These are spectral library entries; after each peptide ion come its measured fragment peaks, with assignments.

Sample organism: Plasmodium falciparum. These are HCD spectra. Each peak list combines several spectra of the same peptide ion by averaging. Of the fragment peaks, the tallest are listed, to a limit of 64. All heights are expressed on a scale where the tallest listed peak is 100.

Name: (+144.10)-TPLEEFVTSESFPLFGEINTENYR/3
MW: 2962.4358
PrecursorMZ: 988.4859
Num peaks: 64
110.071 13
129.102 25
136.076 17 Y immonium
145.108 12 whole tag
171.076 10 int TS-H2O
175.119 20 y1
183.113 5 int VT-H2O
183.149 59 int PL-CO
189.087 11 int TS
199.071 12 int SE-H2O
201.123 6 int VT
205.097 6 int FG
207.113 5
211.144 45 int PL
216.098 6 int NT
217.082 9 int SE
218.162 8 a1
228.134 27 int IN
245.129 5 int FP
246.157 15 b1
286.103 21
291.215 34
300.119 6
334.140 10 int FGE
338.182 17 y2
340.186 12 int PLE
358.213 10 int FPL
369.141 5
387.151 11
431.227 9
435.198 8 y3-NH3
452.225 22 y3
456.294 19 b3
469.229 15 int PLEE
480.762 11
516.283 7
522.280 9
531.286 16
544.277 12 int PLFGE
565.797 8
581.268 12 y4
585.337 33 b4
616.298 12 int PLEEF
682.315 17 y5
714.379 88 b5
779.333 8 y6-NH3
796.358 34 y6
833.453 15 a6
859.445 6
861.448 100 b6
909.442 30 y7
932.522 6 a7
960.516 63 b7
1038.485 12 y8
1043.553 14 b8-H2O
1061.564 15 b8
1078.486 6 y9-NH3
1095.505 59 y9
1130.585 6 b9-H2O
1242.574 35 y10
1346.659 15 b11-H2O
1355.657 10 y11
1435.691 7 y12-NH3
1452.710 45 y12
Posterior probability: 0.99

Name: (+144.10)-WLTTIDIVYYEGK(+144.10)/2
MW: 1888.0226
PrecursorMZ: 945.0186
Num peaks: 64
110.071 9
129.102 5
130.065 7
132.080 4
136.076 26 Y immonium
141.102 4
145.109 47 whole tag
159.091 4 W immonium
169.133 4
175.118 4
183.113 7
183.149 5
185.092 5
187.144 8 int LT-CO
195.076 4
197.128 5 int LT-H2O
201.124 13 int ID-CO
211.144 4
212.102 6
215.139 5 int LT
227.102 4
229.118 8 int ID
246.193 5
291.215 57 y1
301.199 5
303.194 4 a1
312.155 5
331.188 23 b1
335.106 11
348.236 100 y2
388.268 7
402.247 5
404.299 9
405.258 5
438.284 5
444.273 10 b2
454.276 6
459.268 23 y3-H2O
477.279 47 y3
495.306 4
501.292 7
511.299 5
527.310 43 b3-H2O
545.319 7 b3
557.877 17
584.331 18
602.339 6
604.322 5
606.336 4
610.347 36
628.357 26 b4-H2O
640.342 65 y4
645.415 6
646.364 9 b4
662.323 6
741.442 10 b5-H2O
803.406 58 y5
856.470 4 b6-H2O
874.478 43 b6
902.474 29 y6
970.641 4
987.568 6 b7
1015.555 12 y7
1130.583 5 y8
Posterior probability: 0.99

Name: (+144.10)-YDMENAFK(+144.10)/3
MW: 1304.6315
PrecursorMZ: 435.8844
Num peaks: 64
110.071 15
136.076 31 Y immonium
145.108 21 whole tag
145.113 9
158.092 6
169.134 6
175.109 6
175.119 14
182.081 5
183.150 9
195.159 6
209.156 13
219.149 7
228.182 7
229.155 97
239.114 5
246.193 5
251.702 13
252.098 10
265.208 7
265.699 31
289.211 7
291.216 100 y1
301.200 10
306.169 7
306.193 15
308.174 9 b1
308.244 40
313.681 8
322.241 39
346.184 11
351.190 11
378.249 8
402.248 12
404.299 8
417.306 8
423.201 55 b2
429.237 8
430.242 8
438.284 49 y2
443.205 5
445.254 9
459.268 9
460.294 5
472.301 9
488.284 17
492.257 8
509.322 10 y3
521.294 7
526.247 7 a3
529.311 9
530.391 23
554.241 25 b3
606.345 6 y4-NH3
611.330 10
615.481 13
621.310 7
623.362 6 y4
639.324 12
640.389 6
643.476 23
651.349 7
683.284 19 b4
797.328 12 b5
Posterior probability: 0.99

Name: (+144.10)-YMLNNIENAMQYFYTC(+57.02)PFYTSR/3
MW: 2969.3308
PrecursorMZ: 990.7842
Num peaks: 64
110.071 16
136.076 100 Y immonium
145.109 17 whole tag
159.092 14
173.519 69
175.108 29
175.119 30 y1
183.150 15
184.073 28
201.124 17
211.009 20
215.139 16
226.082 15
228.135 20
229.118 11
243.134 13
244.094 17
245.129 11
249.160 15
256.129 14
260.107 16
260.137 18
262.152 12 y2
270.146 11
291.215 43
357.178 12 int NIE
363.200 16 y3
370.174 13
388.267 18
404.300 15
460.255 12
483.257 15
488.249 86
504.331 11
526.264 14 y4
548.320 22
552.299 20 b3
601.333 52
604.299 80
647.391 19
666.343 23 b4
714.414 43
748.437 12
770.384 54 y6
780.383 51 b5
815.882 15
861.519 13
874.484 11
892.488 14
893.471 46 b6
930.411 29 y7
1022.513 22 b7
1025.581 13
1031.463 42 y8
1134.617 21
1153.649 28
1194.527 34 y9
1207.592 20 b9
1265.729 15
1266.726 24
1338.640 11 b10
1341.594 19 y10
1378.812 13
1379.815 16
Posterior probability: 0.99

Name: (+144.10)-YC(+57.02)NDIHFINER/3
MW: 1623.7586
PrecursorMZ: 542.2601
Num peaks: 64
101.071 9
102.055 9 E immonium
110.072 100 H immonium
127.051 6
129.103 19
130.087 8
132.077 10
136.076 19 Y immonium
143.082 5
143.118 6
145.109 19 whole tag
147.113 14
166.062 9
175.120 32 y1
185.093 6
187.145 7
197.093 7
204.135 13
213.161 8
216.099 6 int NE-CO
226.083 15 int NE-H2O
228.184 6
234.125 5
242.115 7
242.151 6
243.110 7
244.094 10 int NE
244.167 6
251.152 11 int IH
256.146 7
257.141 8 y4-H2O^2
272.173 7
284.141 10
285.136 8 int HF
291.216 37
301.202 6
308.176 10 b1
355.193 14
373.222 5
390.216 9
401.180 7 y3-NH3
404.301 8
408.214 24 y6^2
418.207 10 y3
419.715 15
456.333 11
456.753 6
468.207 6 b2
474.214 8 b6^2
482.252 9
487.269 53
496.302 9
531.292 33 y4
567.302 13
582.250 9 b3
600.354 8
658.358 11
678.361 65 y5
680.386 11
682.402 11
697.278 73 b4
728.412 7
810.362 16 b5
815.428 20 y6
Posterior probability: 0.99

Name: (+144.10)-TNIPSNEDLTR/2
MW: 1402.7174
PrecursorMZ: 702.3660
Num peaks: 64
102.055 2 E immonium
110.072 8
129.103 5
136.076 3
145.109 14 whole tag
145.114 2
147.113 2
158.093 3 y1-NH3
175.120 16 y1
200.140 2
216.099 2 int NE-CO
218.163 10 a1
228.183 2
229.119 2 int DL
232.142 2
244.094 2 int NE
244.179 2
246.158 11 b1
259.140 2 y2-NH3
259.154 3
274.153 2
276.168 3 y2
291.216 15
299.136 2 int PSN
316.176 2
332.207 3 a2
342.190 3 b2-H2O
345.227 2
358.223 4
359.199 2
360.202 55 b2
378.249 2
389.252 25 y3
400.246 4
402.248 2
404.300 2
405.260 2
420.259 3
428.179 3 int PSNE
429.296 7
445.292 36 a3
457.292 17
473.287 28 b3
483.284 2
487.256 2 y4-NH3
504.280 7 y4
525.318 2
543.207 7 int PSNED
570.377 8
656.291 2 int PSNEDL
685.404 6
693.365 3 precursor-H2O^2
747.367 2 y6
834.399 7 y7
913.441 6 y8-H2O
914.429 7 y8-NH3
931.452 100 y8
1015.485 2 b8
1044.537 7 y9
1141.554 2 y10-NH3
1158.580 13 y10
1215.599 2
1241.618 2
1259.627 23
Posterior probability: 0.99